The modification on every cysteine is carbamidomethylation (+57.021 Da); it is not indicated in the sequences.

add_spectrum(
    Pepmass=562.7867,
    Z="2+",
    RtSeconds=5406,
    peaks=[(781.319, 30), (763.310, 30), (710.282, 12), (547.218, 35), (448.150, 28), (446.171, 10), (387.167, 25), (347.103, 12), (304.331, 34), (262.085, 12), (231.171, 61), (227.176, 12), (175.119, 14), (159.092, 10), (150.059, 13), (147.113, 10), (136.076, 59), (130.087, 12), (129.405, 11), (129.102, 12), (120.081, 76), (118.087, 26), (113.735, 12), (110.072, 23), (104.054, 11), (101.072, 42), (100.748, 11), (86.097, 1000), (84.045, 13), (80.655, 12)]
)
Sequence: TCADVYALIV
Match probability: 50%
Close rivals: TCADVYALLV, 50%
Explained peaks under the best match:
118.087 → y1
231.171 → y2
262.085 → b2
448.150 → b4
547.218 → b5
710.282 → b6
781.319 → b7
763.310 → b7-H2O
227.176 → internal LI
347.103 → internal CAD
446.171 → internal CADV
86.097 → immonium L/I
136.076 → immonium Y

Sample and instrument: The proteins had been digested by trypsin. Instrument used: Q Exactive.